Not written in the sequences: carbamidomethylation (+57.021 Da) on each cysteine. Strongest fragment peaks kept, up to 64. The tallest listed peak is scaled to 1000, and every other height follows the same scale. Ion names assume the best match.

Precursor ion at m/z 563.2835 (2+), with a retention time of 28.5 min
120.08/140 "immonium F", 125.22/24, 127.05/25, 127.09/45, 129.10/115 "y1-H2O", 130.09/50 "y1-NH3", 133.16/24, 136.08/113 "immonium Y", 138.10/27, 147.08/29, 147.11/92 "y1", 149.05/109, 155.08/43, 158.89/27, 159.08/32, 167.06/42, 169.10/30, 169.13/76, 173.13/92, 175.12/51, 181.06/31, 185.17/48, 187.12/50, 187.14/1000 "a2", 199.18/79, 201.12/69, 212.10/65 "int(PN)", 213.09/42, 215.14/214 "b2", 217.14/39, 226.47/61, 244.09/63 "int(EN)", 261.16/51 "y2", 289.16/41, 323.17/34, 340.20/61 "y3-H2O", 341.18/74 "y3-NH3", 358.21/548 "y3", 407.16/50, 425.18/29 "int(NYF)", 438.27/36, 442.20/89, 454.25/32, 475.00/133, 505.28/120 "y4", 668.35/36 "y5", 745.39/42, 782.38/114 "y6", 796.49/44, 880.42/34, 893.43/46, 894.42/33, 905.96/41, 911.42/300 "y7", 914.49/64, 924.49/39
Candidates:
#1 TLENYFPNK [0.99]
Elemental formula: C52H76N12O16
Precursor mass error: +2.0 ppm
Share of listed intensity explained: 63%
Cleavages seen: 7 of 8
Residues the ladder does not order: T1-L2

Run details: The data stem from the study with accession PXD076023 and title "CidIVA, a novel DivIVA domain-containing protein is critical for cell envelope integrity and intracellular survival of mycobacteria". Conditions of this sample: organism: Mycobacterium smegmatis; material: cell lysate immunoprecipitate; treatment: anti-FLAG pull-down; time: 12 h growth. Digest: trypsin. Instrument: orbitrap (fragmentation by HCD).